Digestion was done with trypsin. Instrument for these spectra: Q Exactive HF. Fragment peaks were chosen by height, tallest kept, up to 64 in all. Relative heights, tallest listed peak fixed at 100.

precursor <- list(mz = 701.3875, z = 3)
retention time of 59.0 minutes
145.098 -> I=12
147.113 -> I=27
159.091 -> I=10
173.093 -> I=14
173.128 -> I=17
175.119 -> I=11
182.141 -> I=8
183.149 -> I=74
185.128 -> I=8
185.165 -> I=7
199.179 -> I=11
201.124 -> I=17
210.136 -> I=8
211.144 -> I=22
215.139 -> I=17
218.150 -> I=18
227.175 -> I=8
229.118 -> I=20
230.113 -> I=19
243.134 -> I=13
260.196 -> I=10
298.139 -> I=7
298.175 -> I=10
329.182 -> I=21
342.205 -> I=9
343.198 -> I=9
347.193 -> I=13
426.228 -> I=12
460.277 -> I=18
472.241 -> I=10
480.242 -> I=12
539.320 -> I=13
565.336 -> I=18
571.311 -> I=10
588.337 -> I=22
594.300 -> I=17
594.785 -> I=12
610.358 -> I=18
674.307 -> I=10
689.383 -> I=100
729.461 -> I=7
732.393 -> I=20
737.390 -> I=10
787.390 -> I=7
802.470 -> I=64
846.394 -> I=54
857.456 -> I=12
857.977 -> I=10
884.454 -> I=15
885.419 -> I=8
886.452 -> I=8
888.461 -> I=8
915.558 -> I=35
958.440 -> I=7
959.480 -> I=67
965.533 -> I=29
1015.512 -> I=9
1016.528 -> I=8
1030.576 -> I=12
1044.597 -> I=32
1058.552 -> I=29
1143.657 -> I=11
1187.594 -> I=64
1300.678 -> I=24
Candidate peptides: {"ATSETRAEIVELITQLEAK": "probable"}
Mods: none; Formula: C90H156N24O33; Monoisotopic mass: 2101.1267 Da; Error: +6.7 ppm; Observed mass: 2101.141 Da
Fragment assignments: 147.11 y1; 218.15 y2; 347.19 y3; 460.28 y4; 588.34 y5; 689.38 y6; 802.47 y7; 915.56 y8; 1044.60 y9; 1143.66 y10; 965.53 y17^2; 173.09 b2; 846.39 b8; 959.48 b9; 480.24 b9^2; 1058.55 b10; 1187.59 b11; 594.30 b11^2; 1300.68 b12; 201.12 y2-NH3; 329.18 y3-H2O; 571.31 y5-NH3; 145.10 a2; 199.18 internal LI-CO; 215.14 internal IT; 227.18 internal LI; 229.12 internal VE; 230.11 internal TQ; 243.13 internal EI; 342.21 internal EIV; 343.20 internal ITQ; 472.24 internal TQLE